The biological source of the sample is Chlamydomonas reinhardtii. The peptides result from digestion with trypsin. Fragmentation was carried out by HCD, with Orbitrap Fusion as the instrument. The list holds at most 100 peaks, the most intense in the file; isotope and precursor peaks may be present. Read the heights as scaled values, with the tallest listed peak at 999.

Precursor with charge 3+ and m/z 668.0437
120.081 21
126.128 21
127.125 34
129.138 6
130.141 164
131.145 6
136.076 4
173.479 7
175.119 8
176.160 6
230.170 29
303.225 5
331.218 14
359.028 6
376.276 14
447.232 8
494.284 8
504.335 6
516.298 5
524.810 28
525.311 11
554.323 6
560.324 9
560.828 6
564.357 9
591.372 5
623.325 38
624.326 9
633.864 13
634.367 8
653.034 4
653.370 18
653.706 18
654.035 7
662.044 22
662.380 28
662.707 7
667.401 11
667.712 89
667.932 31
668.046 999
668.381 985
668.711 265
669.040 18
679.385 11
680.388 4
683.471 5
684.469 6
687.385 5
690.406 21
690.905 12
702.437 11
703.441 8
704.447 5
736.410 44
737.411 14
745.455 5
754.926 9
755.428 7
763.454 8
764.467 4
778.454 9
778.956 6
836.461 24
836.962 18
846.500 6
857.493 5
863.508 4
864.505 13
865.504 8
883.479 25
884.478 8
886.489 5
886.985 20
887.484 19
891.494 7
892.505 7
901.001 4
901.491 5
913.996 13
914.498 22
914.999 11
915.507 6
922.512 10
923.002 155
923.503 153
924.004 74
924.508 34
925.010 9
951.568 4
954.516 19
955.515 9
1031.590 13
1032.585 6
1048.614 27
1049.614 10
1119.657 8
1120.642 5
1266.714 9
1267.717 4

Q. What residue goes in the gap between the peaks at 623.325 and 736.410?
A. The gap equals 113.085 and corresponds to leucine or isoleucine (L/I), which has a residue mass of 113.084.

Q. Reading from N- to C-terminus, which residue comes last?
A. Arginine, written R.

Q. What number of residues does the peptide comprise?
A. 14 residues.

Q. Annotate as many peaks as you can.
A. 120.081: Imm-F, 126.128: tag reporter, 127.125: tag reporter, 129.138: tag reporter, 130.141: tag reporter, 131.145: tag reporter, 136.076: Imm-Y, 175.119: y1, 230.170: whole tag, 303.225: a1, 331.218: b1, 447.232: y5, 494.284: b2, 516.298: y8-NH3++, 524.810: y8++, 525.311: y8++ iso1, 560.324: y9++, 560.828: y9++ iso1, 623.325: b3, 624.326: b3 iso1, 633.864: y10++, 634.367: y10++ iso1, 662.044: p-H2O+++, 662.380: p-H2O+++ iso1, 668.046: p+++, 668.381: p+++ iso1, 668.711: p+++ iso2, 669.040: p+++ iso3, 690.406: y11++, 690.905: y11++ iso1, 736.410: b4, 737.411: b4 iso1, 754.926: y12++, 755.428: y12++ iso1, 778.454: b9++, 778.956: b9++ iso1, 836.461: y13++, 836.962: y13++ iso1, 857.493: b11++, 883.479: b5, 884.478: b5 iso1, 951.568: y7, 954.516: b6, 955.515: b6 iso1, 1031.590: y8-NH3, 1032.585: y8-NH3 iso1, 1048.614: y8, 1049.614: y8 iso1, 1119.657: y9, 1266.714: y10, 1267.717: y10 iso1

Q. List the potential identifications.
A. (+229.16)-TYEIFAPFK(+229.16)GTGGR (confident, 99%)